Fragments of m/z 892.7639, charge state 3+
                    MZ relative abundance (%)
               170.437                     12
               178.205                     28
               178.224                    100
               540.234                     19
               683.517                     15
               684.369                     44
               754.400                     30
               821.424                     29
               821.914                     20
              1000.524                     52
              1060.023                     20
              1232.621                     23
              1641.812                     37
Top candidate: QDSINAYNEPNSTK[+114.0429]FVFMLSTR - possible, 60%
Ion assignments: 1000.524 y8; 1641.812 y13; 754.400 y6; 821.424 y13²⁺; 1060.023 y17²⁺; 540.234 b5-H2O

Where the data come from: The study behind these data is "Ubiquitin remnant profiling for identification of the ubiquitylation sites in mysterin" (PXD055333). The sample material stems from Homo sapiens. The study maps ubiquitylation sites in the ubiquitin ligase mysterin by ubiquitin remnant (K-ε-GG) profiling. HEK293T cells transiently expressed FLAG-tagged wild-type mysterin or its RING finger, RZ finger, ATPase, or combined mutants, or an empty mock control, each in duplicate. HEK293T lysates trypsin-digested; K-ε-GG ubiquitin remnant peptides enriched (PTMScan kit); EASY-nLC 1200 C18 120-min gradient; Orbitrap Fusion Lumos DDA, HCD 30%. The sample: strain: HEK293T; material: cells; genotype: mysterin ATPase mutant (K2426A/K2775A) overexpression; extract: K-ε-GG ubiquitin remnant peptide enrichment. Protease: trypsin. Spectra were acquired by HCD fragmentation; the instrument was Orbitrap Fusion Lumos.